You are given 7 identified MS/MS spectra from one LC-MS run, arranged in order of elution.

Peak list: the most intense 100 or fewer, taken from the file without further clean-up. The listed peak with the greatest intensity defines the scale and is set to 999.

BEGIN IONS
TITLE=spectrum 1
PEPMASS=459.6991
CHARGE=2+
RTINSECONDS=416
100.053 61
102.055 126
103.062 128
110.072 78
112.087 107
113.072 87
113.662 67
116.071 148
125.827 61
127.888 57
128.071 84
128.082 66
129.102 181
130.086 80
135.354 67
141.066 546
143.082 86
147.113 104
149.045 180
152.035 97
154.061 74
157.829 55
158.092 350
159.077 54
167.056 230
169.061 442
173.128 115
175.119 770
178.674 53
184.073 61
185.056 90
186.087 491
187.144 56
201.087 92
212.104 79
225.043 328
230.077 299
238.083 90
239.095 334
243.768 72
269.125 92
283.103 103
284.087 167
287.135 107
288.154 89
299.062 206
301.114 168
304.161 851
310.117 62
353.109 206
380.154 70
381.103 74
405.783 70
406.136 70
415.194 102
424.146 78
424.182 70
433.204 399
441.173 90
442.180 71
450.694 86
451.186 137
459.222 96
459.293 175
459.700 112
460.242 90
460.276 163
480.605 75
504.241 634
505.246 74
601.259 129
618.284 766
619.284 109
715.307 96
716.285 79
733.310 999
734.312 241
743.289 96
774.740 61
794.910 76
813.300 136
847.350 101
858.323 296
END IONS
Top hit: ANDNAEER (confident, 99%)
Elemental formula: C34H55N13O17 | Share of listed intensity explained: 57% | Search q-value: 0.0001
Ions assigned:
733.310  y_6
304.161  y_2
175.119  y_1
618.284  y_5
504.241  y_4
186.087  b_2
169.061  b_2-NH3
433.204  y_3
158.092  a_2
230.077  internal ND
734.312  y_6 isotope
301.114  b_3
284.087  b_3-NH3
451.186  parent-NH3²⁺
601.259  y_5-NH3
102.055  E immonium
459.700  parent²⁺
619.284  y_5 isotope
112.087  R-NH3 immonium
287.135  y_2-NH3
283.103  b_3-H2O
415.194  y_3-H2O
847.350  y_7
715.307  y_6-H2O
201.087  internal AE
450.694  parent-H2O²⁺
716.285  y_6-NH3
505.246  y_4 isotope
424.182  y_7²⁺

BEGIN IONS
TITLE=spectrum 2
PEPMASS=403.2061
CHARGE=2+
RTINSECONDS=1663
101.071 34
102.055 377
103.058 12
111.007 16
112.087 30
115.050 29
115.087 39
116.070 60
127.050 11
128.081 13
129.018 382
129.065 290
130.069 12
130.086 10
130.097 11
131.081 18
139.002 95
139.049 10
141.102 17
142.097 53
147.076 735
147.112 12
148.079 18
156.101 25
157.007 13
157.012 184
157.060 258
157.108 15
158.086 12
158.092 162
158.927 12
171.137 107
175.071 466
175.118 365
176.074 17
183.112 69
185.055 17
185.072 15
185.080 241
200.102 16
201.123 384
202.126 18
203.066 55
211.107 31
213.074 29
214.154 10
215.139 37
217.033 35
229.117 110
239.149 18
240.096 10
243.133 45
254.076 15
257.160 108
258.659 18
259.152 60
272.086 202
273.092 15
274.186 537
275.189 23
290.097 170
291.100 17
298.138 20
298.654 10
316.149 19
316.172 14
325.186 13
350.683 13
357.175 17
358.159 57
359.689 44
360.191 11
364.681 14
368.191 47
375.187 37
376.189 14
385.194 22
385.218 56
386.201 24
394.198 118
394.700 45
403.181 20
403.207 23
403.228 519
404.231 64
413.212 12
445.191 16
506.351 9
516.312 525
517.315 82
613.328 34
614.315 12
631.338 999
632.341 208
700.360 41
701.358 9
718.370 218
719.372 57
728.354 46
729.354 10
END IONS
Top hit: SSDIEVR (confident, 99%)
Elemental formula: C32H56N10O14 | Share of listed intensity explained: 70% | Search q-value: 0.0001
Ions assigned:
631.338  y_5
147.076  a_2
274.186  y_2
516.312  y_4
175.071  b_2
201.123  internal DI-CO
102.055  E immonium
175.118  y_1
157.060  b_2-H2O
718.370  y_6
632.341  y_5 isotope
272.086  b_3-H2O
290.097  b_3
158.092  y_1-NH3
394.198  parent-H2O²⁺
229.117  internal DI
257.160  y_2-NH3
517.315  y_4 isotope
719.372  y_6 isotope
358.159  internal DIE
385.218  y_3-H2O
203.066  internal SD
394.700  parent-H2O²⁺ isotope
243.133  internal IE
359.689  y_6²⁺
700.360  y_6-H2O
215.139  internal IE-CO
613.328  y_5-H2O
112.087  R-NH3 immonium
386.201  y_3-NH3
275.189  y_2 isotope
403.207  parent²⁺
298.138  internal SDI-H2O
316.149  internal SDI
258.659  y_4²⁺
202.126  internal DI-CO isotope
148.079  a_2 isotope
176.074  b_2 isotope
291.100  b_3 isotope
185.055  internal SD-H2O
445.191  internal SDIE
157.108  y_1-H2O
273.092  b_3-H2O isotope
316.172  y_5²⁺
350.683  y_6-H2O²⁺
103.058  E immonium isotope
614.315  y_5-NH3
360.191  y_6²⁺ isotope
701.358  y_6-H2O isotope

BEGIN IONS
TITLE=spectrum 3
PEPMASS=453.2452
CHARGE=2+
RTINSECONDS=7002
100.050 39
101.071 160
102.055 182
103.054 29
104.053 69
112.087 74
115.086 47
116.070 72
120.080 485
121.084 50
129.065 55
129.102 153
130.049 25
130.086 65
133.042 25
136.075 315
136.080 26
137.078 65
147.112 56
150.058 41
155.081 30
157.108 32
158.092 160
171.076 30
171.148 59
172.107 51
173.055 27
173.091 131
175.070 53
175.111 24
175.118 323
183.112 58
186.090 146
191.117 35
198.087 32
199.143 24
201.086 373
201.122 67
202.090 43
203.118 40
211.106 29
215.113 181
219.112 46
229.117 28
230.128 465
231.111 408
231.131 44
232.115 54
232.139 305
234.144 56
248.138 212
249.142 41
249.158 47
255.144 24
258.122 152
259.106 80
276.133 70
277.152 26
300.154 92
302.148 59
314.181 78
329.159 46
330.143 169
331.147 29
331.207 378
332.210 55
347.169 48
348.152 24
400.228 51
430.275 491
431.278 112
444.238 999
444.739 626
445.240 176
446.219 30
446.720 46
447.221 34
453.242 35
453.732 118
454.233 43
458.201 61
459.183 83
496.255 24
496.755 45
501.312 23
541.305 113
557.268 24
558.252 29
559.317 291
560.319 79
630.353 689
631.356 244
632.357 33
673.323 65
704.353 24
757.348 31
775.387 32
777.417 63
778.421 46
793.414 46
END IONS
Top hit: QFAEVVGR (confident, 99%)
Elemental formula: C40H64N12O12 | Share of listed intensity explained: 72% | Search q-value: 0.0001
Ions assigned:
444.238  parent-H2O²⁺
630.353  y_6
444.739  parent-H2O²⁺ isotope
430.275  y_4
120.080  F immonium
331.207  y_3
201.086  internal AE
175.118  y_1
232.139  y_2
559.317  y_5
631.356  y_6 isotope
248.138  a_2
102.055  E immonium
215.113  y_2-NH3
445.240  parent-H2O²⁺ 2nd isotope
330.143  b_3-NH3
158.092  y_1-NH3
101.071  a_1
258.122  b_2-H2O
173.091  internal AE-CO
541.305  y_5-H2O
431.278  y_4 isotope
300.154  internal AEV
459.183  b_4-NH3
259.106  b_2-NH3
560.319  y_5 isotope
314.181  y_3-NH3
112.087  R-NH3 immonium
276.133  b_2
201.122  internal EV-CO
777.417  y_7
458.201  b_4-H2O
171.148  internal VV-CO
332.210  y_3 isotope
121.084  F immonium isotope
347.169  b_3
778.421  y_7 isotope
219.112  internal FA
329.159  b_3-H2O
202.090  internal AE isotope
249.142  a_2 isotope
191.117  internal FA-CO
453.242  parent²⁺
447.221  internal FAEV
632.357  y_6 2nd isotope
157.108  y_1-H2O
211.106  internal EV-H2O
331.147  b_3-NH3 isotope
558.252  b_5-NH3
229.117  internal EV
557.268  b_5-H2O
348.152  internal FAE
199.143  internal VV

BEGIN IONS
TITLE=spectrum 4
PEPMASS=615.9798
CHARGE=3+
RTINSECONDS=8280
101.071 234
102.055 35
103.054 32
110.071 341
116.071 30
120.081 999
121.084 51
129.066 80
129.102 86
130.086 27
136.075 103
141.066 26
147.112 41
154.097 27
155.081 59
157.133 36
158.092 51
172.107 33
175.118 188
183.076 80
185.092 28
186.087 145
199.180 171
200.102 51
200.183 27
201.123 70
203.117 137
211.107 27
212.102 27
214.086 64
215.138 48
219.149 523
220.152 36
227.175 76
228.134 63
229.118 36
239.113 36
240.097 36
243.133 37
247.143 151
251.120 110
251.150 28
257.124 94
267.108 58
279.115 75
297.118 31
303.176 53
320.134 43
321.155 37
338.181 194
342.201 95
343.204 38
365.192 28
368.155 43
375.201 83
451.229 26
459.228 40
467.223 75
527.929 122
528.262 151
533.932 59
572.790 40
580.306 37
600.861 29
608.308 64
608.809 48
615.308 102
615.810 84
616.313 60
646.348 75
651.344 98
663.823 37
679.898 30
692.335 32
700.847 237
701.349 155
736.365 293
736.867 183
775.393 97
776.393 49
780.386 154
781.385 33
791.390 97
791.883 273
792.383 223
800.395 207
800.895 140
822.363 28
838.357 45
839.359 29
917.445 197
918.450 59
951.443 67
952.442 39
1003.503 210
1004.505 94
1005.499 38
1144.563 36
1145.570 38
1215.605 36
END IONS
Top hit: FVQAGQANIHEAIEYR (confident, 99%)
Elemental formula: C82H124N24O25 | Share of listed intensity explained: 69% | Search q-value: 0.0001
Ions assigned:
120.081  F immonium
219.149  a_2
110.071  H immonium
736.365  y_13²⁺
791.883  y_14-NH3²⁺
700.847  y_12²⁺
101.071  Q immonium
792.383  y_14-NH3²⁺ isotope
800.395  y_14²⁺
917.445  y_7
338.181  y_2
175.118  y_1
736.867  y_13²⁺ isotope
701.349  y_12²⁺ isotope
780.386  y_6
247.143  b_2
186.087  internal GQ
800.895  y_14²⁺ isotope
136.075  Y immonium
651.344  y_5
791.390  y_14-H2O²⁺
257.124  internal QAG
375.201  b_3
129.066  internal AG
467.223  y_3
608.308  y_10²⁺
228.134  internal VQ
533.932  y_14³⁺
918.450  y_7 isotope
267.108  internal HE
121.084  F immonium isotope
200.102  internal QA
158.092  y_1-NH3
608.809  y_10²⁺ isotope
215.138  internal IE-CO
572.790  y_9²⁺
459.228  y_7²⁺
1145.570  y_9 isotope
243.133  internal IE
321.155  y_2-NH3
580.306  y_4
663.823  y_11-NH3²⁺
1215.605  y_10
239.113  internal HE-CO
1144.563  y_9
220.152  a_2 isotope
102.055  E immonium
781.385  y_6 isotope
172.107  internal QA-CO
692.335  y_12-NH3²⁺
251.150  internal IH
365.192  internal NIH
451.229  internal IHEA

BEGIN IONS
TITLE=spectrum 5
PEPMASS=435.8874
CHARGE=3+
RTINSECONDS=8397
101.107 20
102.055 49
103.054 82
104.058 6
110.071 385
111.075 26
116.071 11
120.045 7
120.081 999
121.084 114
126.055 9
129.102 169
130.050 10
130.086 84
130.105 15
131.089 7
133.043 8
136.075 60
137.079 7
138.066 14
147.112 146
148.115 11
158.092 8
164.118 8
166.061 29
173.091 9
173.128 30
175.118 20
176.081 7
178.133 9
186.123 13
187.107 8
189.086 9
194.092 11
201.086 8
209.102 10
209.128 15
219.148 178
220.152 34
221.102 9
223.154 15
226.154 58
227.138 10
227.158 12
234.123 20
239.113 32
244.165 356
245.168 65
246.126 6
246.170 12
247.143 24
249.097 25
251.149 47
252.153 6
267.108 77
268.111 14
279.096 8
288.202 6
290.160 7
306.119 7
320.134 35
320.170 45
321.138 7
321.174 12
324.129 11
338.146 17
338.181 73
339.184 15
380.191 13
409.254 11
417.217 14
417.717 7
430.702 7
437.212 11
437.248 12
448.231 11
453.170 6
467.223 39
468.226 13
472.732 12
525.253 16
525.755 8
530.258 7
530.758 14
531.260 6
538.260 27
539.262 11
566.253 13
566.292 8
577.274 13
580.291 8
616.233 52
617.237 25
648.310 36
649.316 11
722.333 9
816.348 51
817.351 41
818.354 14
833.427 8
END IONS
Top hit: FVSLHEAYDPK (fairly confident, 90%)
Elemental formula: C61H88N14O18 | Share of listed intensity explained: 79% | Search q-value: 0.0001
Ions assigned:
120.081  F immonium
110.071  H immonium
244.165  y_2
219.148  a_2
129.102  y_1-H2O
147.112  y_1
121.084  F immonium isotope
130.086  y_1-NH3
267.108  internal HE
338.181  internal SLH
245.168  y_2 isotope
136.075  Y immonium
226.154  y_2-H2O
102.055  E immonium
320.170  internal SLH-H2O
467.223  internal SLHE
320.134  internal HEA-H2O
220.152  a_2 isotope
239.113  internal HE-CO
111.075  H immonium isotope
249.097  internal HE-H2O
247.143  b_2
101.107  K immonium
338.146  internal HEA
130.105  y_1-H2O isotope
339.184  internal SLH isotope
268.111  internal HE isotope
468.226  internal SLHE isotope
380.191  internal LHE
437.248  internal VSLH
246.170  y_2 2nd isotope
227.158  y_2-H2O isotope
321.174  internal SLH-H2O isotope
148.115  y_1 isotope
227.138  y_2-NH3
173.091  internal EA-CO
722.333  y_6
201.086  internal EA
279.096  internal YD
187.107  internal VS
137.079  Y immonium isotope
131.089  y_1-NH3 isotope
321.138  internal HEA-H2O isotope
530.258  y_9²⁺
Looks chimeric with: IHADEESEGKAEC(cam)LR (4+, m/z 436.70): y_1 175.118, b_2 251.149, y_2 288.202, b_4 437.212, y_3 448.231, b_5 566.253, y_4 577.274, y_5 648.310, y_7 833.427

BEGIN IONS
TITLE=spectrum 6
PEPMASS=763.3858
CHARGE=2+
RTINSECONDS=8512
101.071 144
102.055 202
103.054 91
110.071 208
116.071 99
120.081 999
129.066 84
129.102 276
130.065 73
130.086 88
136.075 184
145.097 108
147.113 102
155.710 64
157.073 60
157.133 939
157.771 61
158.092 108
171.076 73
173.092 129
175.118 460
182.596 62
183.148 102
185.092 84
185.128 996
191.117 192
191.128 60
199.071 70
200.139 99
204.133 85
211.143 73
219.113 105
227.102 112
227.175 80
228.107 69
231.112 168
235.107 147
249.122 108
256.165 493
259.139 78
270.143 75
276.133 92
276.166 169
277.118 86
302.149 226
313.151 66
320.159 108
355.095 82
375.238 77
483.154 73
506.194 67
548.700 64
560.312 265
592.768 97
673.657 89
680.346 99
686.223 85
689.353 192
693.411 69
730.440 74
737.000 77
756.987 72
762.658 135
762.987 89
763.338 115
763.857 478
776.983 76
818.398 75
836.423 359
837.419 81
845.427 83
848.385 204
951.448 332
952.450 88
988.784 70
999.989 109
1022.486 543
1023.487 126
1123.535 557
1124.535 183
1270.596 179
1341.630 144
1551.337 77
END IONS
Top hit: ALAFTADFEGNITR (confident, 99%)
Elemental formula: C68H104N18O22 | Share of listed intensity explained: 61% | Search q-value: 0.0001
Ions assigned:
120.081  F immonium
185.128  b_2
157.133  a_2
1123.535  y_10
1022.486  y_9
256.165  b_3
175.118  y_1
836.423  y_7
951.448  y_8
560.312  y_5
302.149  internal AFT-H2O
102.055  E immonium
191.117  internal AF-CO
689.353  y_6
1124.535  y_10 isotope
1270.596  y_11
276.166  y_2
231.112  internal FT-H2O
1341.630  y_12
173.092  internal TA
1023.487  y_9 isotope
158.092  y_1-NH3
145.097  internal TA-CO
249.122  internal FT
320.159  internal AFT
219.113  internal AF
952.450  y_8 isotope
277.118  internal FE
259.139  y_2-NH3

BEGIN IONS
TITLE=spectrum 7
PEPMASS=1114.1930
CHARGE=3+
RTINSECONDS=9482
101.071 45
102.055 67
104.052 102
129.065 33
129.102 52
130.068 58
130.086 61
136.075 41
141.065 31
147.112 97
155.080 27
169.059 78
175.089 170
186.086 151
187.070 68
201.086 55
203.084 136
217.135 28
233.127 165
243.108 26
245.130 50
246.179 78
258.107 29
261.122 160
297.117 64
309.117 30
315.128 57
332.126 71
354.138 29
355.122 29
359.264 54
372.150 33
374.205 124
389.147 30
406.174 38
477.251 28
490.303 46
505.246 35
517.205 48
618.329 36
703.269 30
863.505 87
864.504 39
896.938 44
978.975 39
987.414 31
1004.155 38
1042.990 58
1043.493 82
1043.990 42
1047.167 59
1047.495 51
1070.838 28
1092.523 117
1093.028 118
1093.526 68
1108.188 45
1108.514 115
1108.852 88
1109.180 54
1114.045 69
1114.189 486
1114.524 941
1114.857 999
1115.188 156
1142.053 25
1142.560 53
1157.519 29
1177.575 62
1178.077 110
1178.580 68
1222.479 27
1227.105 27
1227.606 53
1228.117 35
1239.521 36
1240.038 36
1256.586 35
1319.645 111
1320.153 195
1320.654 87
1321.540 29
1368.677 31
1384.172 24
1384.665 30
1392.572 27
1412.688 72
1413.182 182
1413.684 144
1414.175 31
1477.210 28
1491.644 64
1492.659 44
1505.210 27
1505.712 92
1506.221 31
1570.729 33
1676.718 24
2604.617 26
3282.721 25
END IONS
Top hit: MAEGQGEGQVAVVEYRDEEDGEVPYLMLVK (confident, 99%)
Elemental formula: C144H226N36O51S2 | Share of listed intensity explained: 89% | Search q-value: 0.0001
Ions assigned:
1114.857  parent³⁺ 2nd isotope
1114.524  parent³⁺ isotope
1114.189  parent³⁺
1320.153  y_23²⁺ isotope
1413.182  y_25²⁺ isotope
175.089  a_2
233.127  internal PY-CO
261.122  internal PY
1115.188  parent³⁺ 3rd isotope
186.086  internal GQ
1413.684  y_25²⁺ 2nd isotope
203.084  b_2
374.205  internal PYL
1093.028  y_18²⁺ isotope
1092.523  y_18²⁺
1108.514  parent-NH3³⁺
1319.645  y_23²⁺
1178.077  y_20²⁺ isotope
104.052  M immonium
147.112  y_1
1505.712  y_27²⁺ isotope
1108.852  parent-NH3³⁺ isotope
1320.654  y_23²⁺ 2nd isotope
863.505  y_7
1043.493  y_17²⁺ isotope
246.179  y_2
169.059  internal EG-H2O
1412.688  y_25²⁺
332.126  b_3
1178.580  y_20²⁺ 2nd isotope
1093.526  y_18²⁺ 2nd isotope
187.070  internal EG
102.055  E immonium
1491.644  b_27²⁺
297.117  internal EGQ-H2O
1177.575  y_20²⁺
130.086  y_1-NH3
1042.990  y_17²⁺
315.128  internal EGQ
201.086  internal AE
1109.180  parent-NH3³⁺ 2nd isotope
359.264  y_3
1227.606  y_21²⁺ isotope
1142.560  y_19²⁺ isotope
129.102  y_1-H2O
245.130  internal LM
517.205  b_5
490.303  y_4
101.071  Q immonium
1108.188  parent-H2O³⁺
896.938  y_15²⁺
1043.990  y_17²⁺ 2nd isotope
136.075  Y immonium
864.504  y_7 isotope
1239.521  b_23²⁺
618.329  internal PYLML
1228.117  y_21²⁺ 2nd isotope
1256.586  b_13
505.246  internal PYLM
372.150  internal EGQG
1506.221  y_27²⁺ 2nd isotope
1414.175  y_25²⁺ 3rd isotope
987.414  b_10
1384.665  y_24²⁺ isotope
703.269  b_7
389.147  b_4
1157.519  b_12
258.107  internal AEG
217.135  internal LM-CO
1227.105  y_21²⁺
1505.210  y_27²⁺
243.108  internal GQG
1142.053  y_19²⁺
1384.172  y_24²⁺

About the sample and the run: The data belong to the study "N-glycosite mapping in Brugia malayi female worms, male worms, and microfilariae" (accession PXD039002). Sample: Brugia malayi. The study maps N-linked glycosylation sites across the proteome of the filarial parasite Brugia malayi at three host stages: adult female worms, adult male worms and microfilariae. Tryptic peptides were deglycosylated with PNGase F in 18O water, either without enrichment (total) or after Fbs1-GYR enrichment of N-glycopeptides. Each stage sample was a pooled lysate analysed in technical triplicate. Recorded for this sample: material: whole worms; time: adult male; treatment: PNGase F deglycosylation in 18O water; extract: total tryptic peptides (no enrichment). Protease: trypsin. The mass spectrometer was Q Exactive.